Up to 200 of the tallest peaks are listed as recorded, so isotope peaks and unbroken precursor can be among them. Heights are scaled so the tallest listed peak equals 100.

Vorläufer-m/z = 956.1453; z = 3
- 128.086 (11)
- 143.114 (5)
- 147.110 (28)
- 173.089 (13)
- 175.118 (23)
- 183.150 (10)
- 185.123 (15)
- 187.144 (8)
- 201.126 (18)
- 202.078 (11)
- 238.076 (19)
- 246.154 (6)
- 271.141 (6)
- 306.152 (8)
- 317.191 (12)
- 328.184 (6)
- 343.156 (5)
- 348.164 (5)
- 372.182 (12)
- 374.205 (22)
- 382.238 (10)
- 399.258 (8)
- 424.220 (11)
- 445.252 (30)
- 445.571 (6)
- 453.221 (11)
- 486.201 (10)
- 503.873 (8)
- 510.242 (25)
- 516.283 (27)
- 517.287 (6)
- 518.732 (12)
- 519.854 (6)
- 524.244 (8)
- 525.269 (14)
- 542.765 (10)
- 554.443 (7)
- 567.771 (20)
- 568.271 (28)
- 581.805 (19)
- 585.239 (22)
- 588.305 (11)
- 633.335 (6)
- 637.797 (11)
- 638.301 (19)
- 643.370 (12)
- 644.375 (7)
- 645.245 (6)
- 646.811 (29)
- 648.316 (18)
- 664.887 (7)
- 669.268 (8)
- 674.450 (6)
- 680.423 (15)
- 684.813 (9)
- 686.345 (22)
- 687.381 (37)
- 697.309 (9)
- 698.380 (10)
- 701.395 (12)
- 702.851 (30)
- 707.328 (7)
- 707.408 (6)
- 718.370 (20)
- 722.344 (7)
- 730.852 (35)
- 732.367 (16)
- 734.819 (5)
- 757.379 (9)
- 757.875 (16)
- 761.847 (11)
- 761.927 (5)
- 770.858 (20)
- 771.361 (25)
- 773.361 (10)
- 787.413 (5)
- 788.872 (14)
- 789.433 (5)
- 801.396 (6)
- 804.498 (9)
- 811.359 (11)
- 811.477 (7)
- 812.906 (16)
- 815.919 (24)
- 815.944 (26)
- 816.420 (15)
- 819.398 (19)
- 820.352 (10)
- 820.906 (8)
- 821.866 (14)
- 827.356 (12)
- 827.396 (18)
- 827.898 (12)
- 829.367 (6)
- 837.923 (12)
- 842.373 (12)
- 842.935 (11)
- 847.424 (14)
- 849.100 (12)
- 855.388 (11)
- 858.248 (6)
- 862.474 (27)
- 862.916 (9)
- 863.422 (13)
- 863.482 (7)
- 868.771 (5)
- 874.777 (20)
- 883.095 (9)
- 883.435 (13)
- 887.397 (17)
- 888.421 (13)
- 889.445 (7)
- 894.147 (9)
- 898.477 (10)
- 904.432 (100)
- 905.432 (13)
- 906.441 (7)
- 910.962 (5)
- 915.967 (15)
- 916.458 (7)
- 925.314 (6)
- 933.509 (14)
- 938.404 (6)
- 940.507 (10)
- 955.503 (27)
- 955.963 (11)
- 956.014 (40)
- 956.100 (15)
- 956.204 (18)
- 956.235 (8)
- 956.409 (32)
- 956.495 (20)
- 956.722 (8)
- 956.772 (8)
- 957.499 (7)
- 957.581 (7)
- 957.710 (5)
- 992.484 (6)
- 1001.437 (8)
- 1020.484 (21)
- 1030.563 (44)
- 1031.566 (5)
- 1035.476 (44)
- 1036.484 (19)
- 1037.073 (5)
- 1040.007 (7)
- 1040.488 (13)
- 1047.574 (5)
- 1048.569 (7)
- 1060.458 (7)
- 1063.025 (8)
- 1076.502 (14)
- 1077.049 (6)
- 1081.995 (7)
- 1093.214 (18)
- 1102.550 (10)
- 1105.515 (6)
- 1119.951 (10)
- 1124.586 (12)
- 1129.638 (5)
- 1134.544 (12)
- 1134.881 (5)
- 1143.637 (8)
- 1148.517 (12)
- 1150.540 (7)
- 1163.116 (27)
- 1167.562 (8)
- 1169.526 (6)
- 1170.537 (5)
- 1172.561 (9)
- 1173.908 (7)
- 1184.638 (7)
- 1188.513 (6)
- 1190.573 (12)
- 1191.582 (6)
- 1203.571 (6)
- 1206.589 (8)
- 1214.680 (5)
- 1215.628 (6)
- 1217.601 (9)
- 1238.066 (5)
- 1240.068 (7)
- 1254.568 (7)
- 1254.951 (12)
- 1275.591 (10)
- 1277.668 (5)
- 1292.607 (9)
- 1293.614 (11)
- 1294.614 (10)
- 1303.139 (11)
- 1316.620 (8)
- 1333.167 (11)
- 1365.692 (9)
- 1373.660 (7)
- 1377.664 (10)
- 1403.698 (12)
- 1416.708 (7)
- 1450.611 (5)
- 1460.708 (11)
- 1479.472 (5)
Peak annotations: 175.118 (y1) | 246.154 (y2) | 317.191 (y3) | 445.252 (y5) | 516.283 (y6) | 1206.589 (y12) | 1293.614 (y13) | 732.367 (y15 2+) | 889.445 (y28 3+) | 201.126 (b2) | 1020.484 (b10) | 1190.573 (b12) | 1403.698 (b15) | 1460.708 (b16) | 424.220 (b5-H2O) | 525.269 (b6-H2O) | 855.388 (b9-H2O) | 1172.561 (b12-H2O) | 1167.562 (b24-NH3 2+) | 992.484 (a10) | 517.287 (y6 isotope) | 1191.582 (b12 isotope) | 1294.614 (y13 isotope)
Candidate peptides:
- VTPGSTC[Carbamidomethyl]AVFGLGGVGLSVVM[Oxidation]GC[Carbamidomethyl]KAAGAAR: good
Modified residues: carbamidomethylation on C7, oxidation on M21 and carbamidomethylation on C23
Elemental formula: C121H204N36O38S3
Monoisotopic mass: 2865.4299 Da
Share of listed intensity explained: 12%
Backbone bonds with an ion: 12 of 29
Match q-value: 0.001
Precursor neutral mass: 2865.414 Da

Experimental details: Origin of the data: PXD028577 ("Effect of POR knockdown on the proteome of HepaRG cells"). Biological source: Homo sapiens. Sample details: strain: HepaRG; material: differentiated HepaRG cells; genotype: vector control. Digestion was done with trypsin. The instrument used was 6550 iFunnel Q-TOF LC/MS.